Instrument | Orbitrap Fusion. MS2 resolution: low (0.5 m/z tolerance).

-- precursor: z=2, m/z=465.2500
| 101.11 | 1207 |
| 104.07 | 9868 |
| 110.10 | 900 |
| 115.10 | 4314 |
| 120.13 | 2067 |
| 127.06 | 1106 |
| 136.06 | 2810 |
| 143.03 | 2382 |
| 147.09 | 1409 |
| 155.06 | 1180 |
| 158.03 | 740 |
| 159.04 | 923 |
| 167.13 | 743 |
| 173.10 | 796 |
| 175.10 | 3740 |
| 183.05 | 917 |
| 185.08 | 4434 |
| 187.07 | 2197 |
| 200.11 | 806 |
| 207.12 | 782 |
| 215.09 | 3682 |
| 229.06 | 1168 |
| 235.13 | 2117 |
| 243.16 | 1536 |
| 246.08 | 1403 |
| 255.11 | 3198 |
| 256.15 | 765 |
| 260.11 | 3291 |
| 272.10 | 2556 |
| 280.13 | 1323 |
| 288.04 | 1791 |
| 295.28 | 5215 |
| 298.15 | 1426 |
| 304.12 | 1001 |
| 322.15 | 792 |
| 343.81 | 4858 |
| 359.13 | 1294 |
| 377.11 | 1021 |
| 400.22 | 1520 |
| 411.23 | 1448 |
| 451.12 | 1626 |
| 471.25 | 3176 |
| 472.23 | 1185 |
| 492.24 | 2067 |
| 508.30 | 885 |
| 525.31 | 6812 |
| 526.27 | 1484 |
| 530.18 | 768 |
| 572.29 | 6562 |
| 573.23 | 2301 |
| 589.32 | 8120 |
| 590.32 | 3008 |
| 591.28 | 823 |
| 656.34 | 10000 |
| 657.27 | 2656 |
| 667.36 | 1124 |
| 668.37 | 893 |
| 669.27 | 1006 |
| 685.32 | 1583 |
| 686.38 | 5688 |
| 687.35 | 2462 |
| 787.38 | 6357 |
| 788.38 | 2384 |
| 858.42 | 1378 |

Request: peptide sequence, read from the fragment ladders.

For precursor m/z 465.2500 and charge 2+: neutral mass 928.485 Da.

Here is the y series, read from the C-terminus and starting from water plus a proton (19.018):
y(n) 185.08: +166.06 = an open gap
y(n) 298.15: +113.07 = L/I
y(n) 411.23: +113.08 = L/I
y(n) 525.31: +114.08 = N
y(n) 656.34: +131.03 = M
y(n) 787.38: +131.04 = M
y(n) 858.42: +71.04 = A
Last y -> MH+ (whole peptide): 71.07 = A

The steps fix AAMMNLL(166.06 Da), where a mass stands for residues that they leave open. Each L may be isoleucine.

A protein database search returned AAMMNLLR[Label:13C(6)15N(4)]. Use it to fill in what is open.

R[Label:13C(6)15N(4)] weighs 166.109, for the gap of 166.06.
The whole peptide comes to 928.486 Da, against 928.485 measured.

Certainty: 0.99
Annotation:
m/z 104.07: immonium M
m/z 115.10: a2
m/z 143.03: b2
m/z 167.13: y1-H2O
m/z 185.08: y1
m/z 246.08: a3
m/z 280.13: y2-H2O
m/z 298.15: y2
m/z 377.11: a4
m/z 411.23: y3
m/z 508.30: y4-NH3
m/z 525.31: y4
m/z 526.27: y4 13C
m/z 656.34: y5
m/z 657.27: y5 13C
m/z 787.38: y6
m/z 788.38: y6 13C
m/z 858.42: y7